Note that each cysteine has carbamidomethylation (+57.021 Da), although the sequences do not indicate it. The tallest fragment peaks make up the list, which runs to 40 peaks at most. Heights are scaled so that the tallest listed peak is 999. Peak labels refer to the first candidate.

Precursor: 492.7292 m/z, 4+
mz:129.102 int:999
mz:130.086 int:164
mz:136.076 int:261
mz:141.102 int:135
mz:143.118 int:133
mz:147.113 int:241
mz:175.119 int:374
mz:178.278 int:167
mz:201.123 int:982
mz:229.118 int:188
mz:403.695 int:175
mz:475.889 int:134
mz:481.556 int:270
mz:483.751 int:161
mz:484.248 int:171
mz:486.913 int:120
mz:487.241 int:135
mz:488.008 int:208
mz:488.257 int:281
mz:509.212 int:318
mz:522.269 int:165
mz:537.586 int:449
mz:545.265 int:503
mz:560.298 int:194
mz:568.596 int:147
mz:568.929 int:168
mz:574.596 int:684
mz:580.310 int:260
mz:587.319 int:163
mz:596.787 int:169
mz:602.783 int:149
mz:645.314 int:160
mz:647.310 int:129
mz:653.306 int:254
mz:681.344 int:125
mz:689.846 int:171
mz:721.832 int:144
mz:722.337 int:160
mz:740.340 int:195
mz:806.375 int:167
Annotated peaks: 201.12 [a2], 545.27 [y9++], 537.59 [y14+++], 175.12 [y1], 481.56 [y12+++], 653.31 [y11++], 229.12 [b2], 722.34 [y12++ M+1], 602.78 [y10++], 721.83 [y12++]
Peptide: DLEPAHTDSRDQSFGHR
Assignment confidence: 90%
Mass error: -0.2 ppm
Backbone bonds with an ion: 7 of 16
Neutral mass: 1966.888 Da
Residues the ladder does not order: D1-L2, P4-A5, S9-H16

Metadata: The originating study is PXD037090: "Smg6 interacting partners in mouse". This one is from Mus musculus. Sample details: material: chromatoid body from testis; genotype: control (Smg6 floxed, Ngn3-Cre negative); extract: DDX4 immunoprecipitation (chromatoid body isolation). Digestion protease: trypsin. Measured on LTQ Orbitrap Elite (HCD).